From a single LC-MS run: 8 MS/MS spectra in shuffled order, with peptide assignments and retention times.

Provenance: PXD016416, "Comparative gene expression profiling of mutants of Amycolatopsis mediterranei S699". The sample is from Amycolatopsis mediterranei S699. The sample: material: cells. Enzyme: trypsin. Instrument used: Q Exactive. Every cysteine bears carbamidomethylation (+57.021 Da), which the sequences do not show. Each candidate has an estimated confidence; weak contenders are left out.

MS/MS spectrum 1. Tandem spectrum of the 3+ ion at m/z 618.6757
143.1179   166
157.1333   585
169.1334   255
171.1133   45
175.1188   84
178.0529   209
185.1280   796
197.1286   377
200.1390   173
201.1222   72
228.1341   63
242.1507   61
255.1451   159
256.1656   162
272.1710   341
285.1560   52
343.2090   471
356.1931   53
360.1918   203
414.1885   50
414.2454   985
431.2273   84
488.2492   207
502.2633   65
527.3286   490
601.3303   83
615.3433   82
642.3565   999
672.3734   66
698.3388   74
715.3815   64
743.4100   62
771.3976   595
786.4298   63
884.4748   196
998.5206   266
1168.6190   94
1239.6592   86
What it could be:
  ALAPVYAGINLEDIAAPR, almost certain, 99%
Assigned peaks: 175.1188: y(1), 272.1710: y(2), 343.2090: y(3), 414.2454: y(4), 527.3286: y(5), 642.3565: y(6), 771.3976: y(7), 884.4748: y(8), 998.5206: y(9), 1168.6190: y(11), 1239.6592: y(12), 185.1280: b(2), 256.1656: b(3), 615.3433: b(6), 743.4100: b(8), 255.1451: y(2)-NH3, 157.1333: a(2), 143.1179: int GI-CO, 169.1334: int PV-CO, 171.1133: int GI, 197.1286: int PV, 200.1390: int IN-CO, 228.1341: int IN, 242.1507: int AGI, 285.1560: int GIN, 356.1931: int AGIN, 360.1918: int PVY, 431.2273: int APVY, 488.2492: int PVYAG, 601.3303: int PVYAGI
RT (min): 52.8

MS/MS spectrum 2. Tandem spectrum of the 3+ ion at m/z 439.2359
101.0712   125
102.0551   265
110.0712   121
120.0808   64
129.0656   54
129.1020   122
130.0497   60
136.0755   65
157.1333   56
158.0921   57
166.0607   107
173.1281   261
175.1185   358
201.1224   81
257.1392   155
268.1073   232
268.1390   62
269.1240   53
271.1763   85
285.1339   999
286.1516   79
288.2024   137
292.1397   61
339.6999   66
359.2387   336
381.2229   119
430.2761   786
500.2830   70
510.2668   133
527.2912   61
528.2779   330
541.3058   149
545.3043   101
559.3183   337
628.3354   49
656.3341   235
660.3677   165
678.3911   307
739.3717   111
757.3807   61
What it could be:
  ERIEQTEAALR, almost certain, 99%
Assigned peaks: 175.1185: y(1), 288.2024: y(2), 359.2387: y(3), 430.2761: y(4), 559.3183: y(5), 660.3677: y(6), 286.1516: b(2), 528.2779: b(4), 656.3341: b(5), 757.3807: b(6), 158.0921: y(1)-NH3, 271.1763: y(2)-NH3, 541.3058: y(5)-H2O, 268.1390: b(2)-H2O, 269.1240: b(2)-NH3, 381.2229: b(3)-H2O, 510.2668: b(4)-H2O, 739.3717: b(6)-H2O, 102.0551: a(1), 500.2830: a(4), 628.3354: a(5), 527.2912: int RIEQ, 101.0712: imm Q
RT (min): 36.0

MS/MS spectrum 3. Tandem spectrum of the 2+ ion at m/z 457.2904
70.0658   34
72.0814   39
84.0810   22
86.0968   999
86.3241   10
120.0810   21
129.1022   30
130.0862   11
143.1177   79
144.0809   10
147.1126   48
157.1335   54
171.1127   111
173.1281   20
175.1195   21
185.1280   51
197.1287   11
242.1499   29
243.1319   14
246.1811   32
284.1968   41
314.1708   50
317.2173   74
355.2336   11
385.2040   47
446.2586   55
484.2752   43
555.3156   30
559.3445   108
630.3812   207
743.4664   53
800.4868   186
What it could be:
  LGLALEAVK, almost certain, 99%
Assigned peaks: 147.1126: y(1), 246.1811: y(2), 317.2173: y(3), 446.2586: y(4), 559.3445: y(5), 630.3812: y(6), 743.4664: y(7), 800.4868: y(8), 171.1127: b(2), 284.1968: b(3), 355.2336: b(4), 129.1022: y(1)-H2O, 130.0862: y(1)-NH3, 143.1177: a(2), 157.1335: int LA-CO, 185.1280: int LA, 242.1499: int GLA, 243.1319: int LE, 314.1708: int ALE, 72.0814: imm V, 84.0810: imm K-NH3, 86.0968: imm L/I
RT (min): 40.8

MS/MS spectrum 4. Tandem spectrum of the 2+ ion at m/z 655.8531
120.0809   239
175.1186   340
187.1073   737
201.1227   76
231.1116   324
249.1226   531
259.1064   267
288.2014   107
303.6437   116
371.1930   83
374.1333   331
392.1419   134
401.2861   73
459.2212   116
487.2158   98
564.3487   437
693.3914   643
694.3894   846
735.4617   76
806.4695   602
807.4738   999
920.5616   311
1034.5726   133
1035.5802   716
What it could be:
  EFDLLEYLLR, almost certain, 99%
Assigned peaks: 175.1186: y(1), 288.2014: y(2), 401.2861: y(3), 564.3487: y(4), 693.3914: y(5), 806.4695: y(6), 1034.5726: y(8), 392.1419: b(3), 259.1064: b(2)-H2O, 374.1333: b(3)-H2O, 487.2158: b(4)-H2O, 249.1226: a(2), 120.0809: imm F
RT (min): 60.1

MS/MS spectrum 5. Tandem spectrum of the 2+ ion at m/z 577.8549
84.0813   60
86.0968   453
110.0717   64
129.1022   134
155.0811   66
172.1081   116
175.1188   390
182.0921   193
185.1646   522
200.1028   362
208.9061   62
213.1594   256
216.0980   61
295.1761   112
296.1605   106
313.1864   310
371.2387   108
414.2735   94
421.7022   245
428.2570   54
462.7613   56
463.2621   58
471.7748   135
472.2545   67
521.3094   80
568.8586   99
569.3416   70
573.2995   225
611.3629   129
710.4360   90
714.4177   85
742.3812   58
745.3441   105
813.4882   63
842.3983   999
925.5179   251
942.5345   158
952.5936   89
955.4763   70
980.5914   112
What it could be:
  LVSQVTRPVR, almost certain, 99%
Assigned peaks: 175.1188: y(1), 371.2387: y(3), 942.5345: y(8), 471.7748: y(8)++, 521.3094: y(9)++, 213.1594: b(2), 428.2570: b(4), 980.5914: b(9), 611.3629: y(5)-NH3, 710.4360: y(6)-NH3, 925.5179: y(8)-NH3, 463.2621: y(8)-NH3++, 185.1646: a(2), 952.5936: a(9), 569.3416: prec-NH3++, 216.0980: int SQ, 86.0968: imm L/I
Probably co-isolated: QAIPGDTPAER, charge 2, m/z 577.79; its peaks: 200.1028: b(2), 313.1864: b(3), 573.2995: y(5), 745.3441: y(7), 842.3983: y(8), 955.4763: y(9)
RT (min): 27.3

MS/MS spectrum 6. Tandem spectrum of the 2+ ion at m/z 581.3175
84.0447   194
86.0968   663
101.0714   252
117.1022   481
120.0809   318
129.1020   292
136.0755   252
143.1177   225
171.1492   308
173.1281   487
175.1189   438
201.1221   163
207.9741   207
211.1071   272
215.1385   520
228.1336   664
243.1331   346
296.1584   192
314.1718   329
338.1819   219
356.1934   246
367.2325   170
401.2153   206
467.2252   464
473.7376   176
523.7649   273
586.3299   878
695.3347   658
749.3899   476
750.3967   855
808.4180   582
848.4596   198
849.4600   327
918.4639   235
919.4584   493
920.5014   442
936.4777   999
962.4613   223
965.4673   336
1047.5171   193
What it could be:
  ELAVYPAGVSR, almost certain, 99%
Assigned peaks: 175.1189: y(1), 586.3299: y(6), 749.3899: y(7), 848.4596: y(8), 243.1331: b(2), 314.1718: b(3), 401.2153: y(4)-NH3, 296.1584: b(3)-H2O, 215.1385: a(2), 228.1336: int AGV, 84.0447: imm E-H2O, 86.0968: imm L/I, 136.0755: imm Y
RT (min): 36.4

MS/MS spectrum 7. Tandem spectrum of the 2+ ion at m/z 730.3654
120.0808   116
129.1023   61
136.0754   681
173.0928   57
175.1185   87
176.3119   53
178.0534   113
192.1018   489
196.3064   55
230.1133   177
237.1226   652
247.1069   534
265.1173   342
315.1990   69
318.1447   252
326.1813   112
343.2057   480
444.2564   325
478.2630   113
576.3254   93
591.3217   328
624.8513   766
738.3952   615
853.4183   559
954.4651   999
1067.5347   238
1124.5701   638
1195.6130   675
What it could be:
  YTAGLTDFFTPAR, almost certain, 99%
Assigned peaks: 175.1185: y(1), 343.2057: y(3), 444.2564: y(4), 591.3217: y(5), 738.3952: y(6), 853.4183: y(7), 954.4651: y(8), 1067.5347: y(9), 1124.5701: y(10), 1195.6130: y(11), 265.1173: b(2), 326.1813: y(3)-NH3, 247.1069: b(2)-H2O, 318.1447: b(3)-H2O, 237.1226: a(2), 173.0928: int TA, 230.1133: int TAG, 120.0808: imm F, 136.0754: imm Y
RT (min): 49.4

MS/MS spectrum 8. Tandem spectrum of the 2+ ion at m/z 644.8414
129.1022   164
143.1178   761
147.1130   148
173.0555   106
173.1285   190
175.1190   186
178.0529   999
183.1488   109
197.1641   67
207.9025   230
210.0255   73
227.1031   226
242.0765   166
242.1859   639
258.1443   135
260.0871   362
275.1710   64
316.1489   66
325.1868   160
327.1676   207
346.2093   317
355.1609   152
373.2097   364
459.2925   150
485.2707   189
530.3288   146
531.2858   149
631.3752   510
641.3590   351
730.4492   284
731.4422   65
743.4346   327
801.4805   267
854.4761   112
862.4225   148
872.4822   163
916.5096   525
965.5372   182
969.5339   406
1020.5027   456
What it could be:
  GDSLDAVTALAQK, almost certain, 99%
Assigned peaks: 147.1130: y(1), 275.1710: y(2), 346.2093: y(3), 459.2925: y(4), 530.3288: y(5), 631.3752: y(6), 730.4492: y(7), 801.4805: y(8), 916.5096: y(9), 173.0555: b(2), 260.0871: b(3), 129.1022: y(1)-H2O, 258.1443: y(2)-NH3, 242.0765: b(3)-H2O, 355.1609: b(4)-H2O, 316.1489: int DSL
Probably co-isolated: KVVGAGEPLNPEVIEQVR, charge 3, m/z 645.36; its peaks: 175.1190: y(1), 531.2858: y(4), 641.3590: b(7), 872.4822: y(7), 965.5372: b(10), 969.5339: y(8)
RT (min): 41.5